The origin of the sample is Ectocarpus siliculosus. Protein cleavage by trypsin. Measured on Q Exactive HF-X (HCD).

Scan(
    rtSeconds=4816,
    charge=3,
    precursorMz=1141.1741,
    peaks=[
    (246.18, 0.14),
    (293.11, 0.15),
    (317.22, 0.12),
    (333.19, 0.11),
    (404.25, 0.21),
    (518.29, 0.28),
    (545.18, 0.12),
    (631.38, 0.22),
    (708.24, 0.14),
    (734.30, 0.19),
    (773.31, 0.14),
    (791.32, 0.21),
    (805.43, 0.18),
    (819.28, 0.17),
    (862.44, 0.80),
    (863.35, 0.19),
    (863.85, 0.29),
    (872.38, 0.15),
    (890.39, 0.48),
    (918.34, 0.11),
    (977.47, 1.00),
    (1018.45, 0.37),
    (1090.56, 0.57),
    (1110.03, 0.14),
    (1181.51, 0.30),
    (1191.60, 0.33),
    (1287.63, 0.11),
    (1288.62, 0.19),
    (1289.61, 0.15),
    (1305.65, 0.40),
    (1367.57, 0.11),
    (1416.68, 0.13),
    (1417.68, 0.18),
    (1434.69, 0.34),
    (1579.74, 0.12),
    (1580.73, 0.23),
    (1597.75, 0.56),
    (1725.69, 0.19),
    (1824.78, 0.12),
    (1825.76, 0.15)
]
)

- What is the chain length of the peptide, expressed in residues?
  31 residues.

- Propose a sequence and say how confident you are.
  VGGFEEDGVQYGEDNEVYENTLDGC[Propionamide]LNSAVK
Reliability: highly likely
Competing matches: n/a

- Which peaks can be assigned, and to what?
  246.18 y2, 293.11 internal YE, 317.22 y3, 404.25 y4, 518.29 y5, 631.38 y6, 734.30 b7, 773.31 b8-H2O, 791.32 b8, 805.43 y7, 862.44 y8, 872.38 b9-H2O, 890.39 b9, 977.47 y9, 1018.45 b10, 1090.56 y10, 1181.51 b11, 1191.60 y11, 1287.63 y12-H2O, 1288.62 y12-NH3, 1305.65 y12, 1367.57 b13, 1416.68 y13-H2O, 1417.68 y13-NH3, 1434.69 y13, 1579.74 y14-H2O, 1580.73 y14-NH3, 1597.75 y14, 1725.69 b16